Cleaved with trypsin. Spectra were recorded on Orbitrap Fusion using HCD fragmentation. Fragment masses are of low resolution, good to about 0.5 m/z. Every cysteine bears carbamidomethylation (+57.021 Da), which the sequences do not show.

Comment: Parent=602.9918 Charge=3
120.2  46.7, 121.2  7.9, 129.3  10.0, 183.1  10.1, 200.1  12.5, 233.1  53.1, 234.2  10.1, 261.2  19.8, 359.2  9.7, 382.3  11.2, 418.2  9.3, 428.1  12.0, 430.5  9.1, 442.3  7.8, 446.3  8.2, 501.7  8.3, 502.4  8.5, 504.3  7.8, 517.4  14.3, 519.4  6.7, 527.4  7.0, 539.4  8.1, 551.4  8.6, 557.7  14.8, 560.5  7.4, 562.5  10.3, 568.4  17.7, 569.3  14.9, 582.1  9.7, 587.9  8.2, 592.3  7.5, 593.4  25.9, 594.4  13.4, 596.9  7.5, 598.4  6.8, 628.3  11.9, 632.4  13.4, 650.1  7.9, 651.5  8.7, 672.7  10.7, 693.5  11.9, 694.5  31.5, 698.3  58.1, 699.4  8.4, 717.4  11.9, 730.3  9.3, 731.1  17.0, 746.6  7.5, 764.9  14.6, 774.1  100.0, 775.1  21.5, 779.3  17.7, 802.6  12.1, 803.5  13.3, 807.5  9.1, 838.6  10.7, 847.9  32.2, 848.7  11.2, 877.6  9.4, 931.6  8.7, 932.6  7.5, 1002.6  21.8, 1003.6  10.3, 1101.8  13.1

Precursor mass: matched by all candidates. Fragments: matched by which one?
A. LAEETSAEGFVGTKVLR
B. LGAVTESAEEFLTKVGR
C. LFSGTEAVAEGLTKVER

Which one? C, LFSGTEAVAEGLTKVER.

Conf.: 99%
Peak identities:
120.2: immonium F
233.1: a2+
261.2: b2+
501.7: y9++
551.4: y10++
632.4: y5+
651.5: y12++
774.1: y15++
802.6: y7+
847.9: y16++
931.6: y8+
1002.6: y9+
1003.6: y9+ iso1
1101.8: y10+